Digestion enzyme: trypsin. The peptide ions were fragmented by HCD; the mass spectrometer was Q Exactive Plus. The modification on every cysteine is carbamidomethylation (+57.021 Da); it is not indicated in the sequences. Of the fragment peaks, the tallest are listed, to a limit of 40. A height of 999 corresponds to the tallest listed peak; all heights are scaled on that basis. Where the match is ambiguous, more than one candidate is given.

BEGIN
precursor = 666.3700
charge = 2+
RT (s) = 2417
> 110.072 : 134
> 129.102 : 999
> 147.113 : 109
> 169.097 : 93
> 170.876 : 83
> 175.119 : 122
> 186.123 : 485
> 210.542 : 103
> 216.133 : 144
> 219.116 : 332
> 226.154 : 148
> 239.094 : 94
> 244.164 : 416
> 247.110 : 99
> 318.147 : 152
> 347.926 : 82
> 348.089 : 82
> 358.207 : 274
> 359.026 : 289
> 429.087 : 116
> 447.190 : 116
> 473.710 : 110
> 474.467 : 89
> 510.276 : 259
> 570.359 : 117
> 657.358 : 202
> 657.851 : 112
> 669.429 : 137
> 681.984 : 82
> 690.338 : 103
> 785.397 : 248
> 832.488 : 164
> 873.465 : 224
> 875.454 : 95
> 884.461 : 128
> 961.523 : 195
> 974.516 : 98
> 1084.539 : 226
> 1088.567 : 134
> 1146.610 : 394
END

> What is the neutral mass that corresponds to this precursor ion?
The value is 1330.725 Da, the product of (m/z − 1.00728) and 2.

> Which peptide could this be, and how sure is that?
GKGQEYVLVNPK - 99%

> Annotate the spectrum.
147.113 y1 | 244.164 y2 | 358.207 y3 | 570.359 y5 | 669.429 y6 | 832.488 y7 | 961.523 y8 | 1146.610 y10 | 186.123 b2 | 875.454 b8 | 974.516 b9 | 1088.567 b10 | 129.102 y1-H2O | 226.154 y2-H2O | 169.097 b2-NH3 | 657.358 precursor-H2O 2+ | 657.851 precursor-NH3 2+

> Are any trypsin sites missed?
Missed cleavages: 1; C-terminal to K2.

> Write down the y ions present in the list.
y1, y2, y3, y5, y6, y7, y8 and y10.

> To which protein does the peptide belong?
Peptide deformylase (AXG93_1921s1130, A0A176WNP6), residues 272 to 283 (not unique: other genes encoding it, 1).